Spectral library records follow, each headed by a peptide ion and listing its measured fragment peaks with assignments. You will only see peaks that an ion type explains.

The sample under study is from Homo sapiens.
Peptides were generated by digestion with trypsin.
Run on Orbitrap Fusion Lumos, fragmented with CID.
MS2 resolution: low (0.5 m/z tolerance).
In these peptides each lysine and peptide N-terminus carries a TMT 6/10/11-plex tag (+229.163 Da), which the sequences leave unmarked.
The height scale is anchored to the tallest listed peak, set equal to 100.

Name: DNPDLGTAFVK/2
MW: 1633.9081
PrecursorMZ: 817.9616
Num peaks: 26
345.11 28 b1
376.06 35 y1
376.97 7 y1 isotope
431.00 7 a2
459.03 25 b2
475.19 16 y2
622.27 18 y3
671.09 87 b4
672.03 15 b4 isotope
693.33 12 y4
784.23 21 b5
785.36 13 b5 isotope
794.32 17 y5
809.05 100 precursor-H2O^2+
841.30 9 b6
851.34 30 y6
852.35 10 y6 isotope
964.43 62 y7
965.40 18 y7 isotope
1013.21 13 b8
1176.40 34 y9
1177.48 16 y9 isotope
1259.33 20 b10
1260.29 8 b10 isotope
1290.47 16 y10
1291.38 11 y10 isotope
Estimated confidence: high

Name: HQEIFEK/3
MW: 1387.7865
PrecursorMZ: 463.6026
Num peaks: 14
312.81 57 b3^2+
367.14 10 b1
369.23 100 b4^2+
376.24 41 y1
377.24 6 y1 isotope
442.75 47 b5^2+
447.79 10 y5^2+
505.19 47 y2
506.16 7 y2 isotope
507.27 31 b6^2+
624.21 25 b3
652.27 70 y3
653.34 10 y3 isotope
737.28 15 b4
Estimated confidence: high